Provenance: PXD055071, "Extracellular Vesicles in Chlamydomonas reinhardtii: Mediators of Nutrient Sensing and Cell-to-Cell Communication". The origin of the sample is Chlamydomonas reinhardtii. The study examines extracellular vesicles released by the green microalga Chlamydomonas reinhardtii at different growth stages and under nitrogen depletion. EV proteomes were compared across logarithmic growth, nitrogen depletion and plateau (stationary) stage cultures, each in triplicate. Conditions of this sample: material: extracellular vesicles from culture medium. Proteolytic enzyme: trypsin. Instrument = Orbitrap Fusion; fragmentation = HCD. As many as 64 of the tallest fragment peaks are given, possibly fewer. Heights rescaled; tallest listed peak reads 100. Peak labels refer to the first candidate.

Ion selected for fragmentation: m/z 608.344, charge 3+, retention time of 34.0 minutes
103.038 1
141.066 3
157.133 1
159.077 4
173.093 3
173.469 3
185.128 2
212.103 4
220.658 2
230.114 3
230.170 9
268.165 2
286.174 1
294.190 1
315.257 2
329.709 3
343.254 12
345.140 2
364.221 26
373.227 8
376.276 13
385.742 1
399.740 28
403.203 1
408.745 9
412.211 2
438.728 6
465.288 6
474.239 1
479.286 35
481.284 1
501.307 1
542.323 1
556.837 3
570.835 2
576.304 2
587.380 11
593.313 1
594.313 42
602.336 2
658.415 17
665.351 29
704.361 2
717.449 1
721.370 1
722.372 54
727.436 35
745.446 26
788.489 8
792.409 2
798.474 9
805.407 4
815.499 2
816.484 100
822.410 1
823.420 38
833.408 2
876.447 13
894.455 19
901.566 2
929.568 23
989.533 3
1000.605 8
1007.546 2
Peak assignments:
  376.276 y_1
  479.286 y_2
  594.313 y_3
  665.351 y_4
  722.372 y_5
  823.420 y_6
  412.211 y_6++
  894.455 y_7
  1007.546 y_8
  343.254 b_1
  587.380 b_3
  658.415 b_4
  745.446 b_5
  816.484 b_6
  929.568 b_7
  1000.605 b_8
  576.304 y_3-H2O
  704.361 y_5-H2O
  805.407 y_6-H2O
  876.447 y_7-H2O
  438.728 y_7-H2O++
  989.533 y_8-H2O
  727.436 b_5-H2O
  798.474 b_6-H2O
  315.257 a_1
  717.449 a_5
  788.489 a_6
  602.336 precursor-H2O+++
  141.066 int. AS-H2O
  157.133 int. AL-CO
  159.077 int. AS
  173.093 int. AT
  185.128 int. AL
  212.103 int. ASA-H2O
  230.114 int. ASA
  268.165 int. LAT-H2O
  286.174 int. LAT
  345.140 int. TGAD
  474.239 int. PFASA
  230.170 tag ion
First choice: [+229.1629]-LPFASALATGADCK[+229.1629] 0.99
Cleavages seen: 12 of 13
Neutral mass: 1822.010 Da
Residues whose order the peaks leave open: P2-F3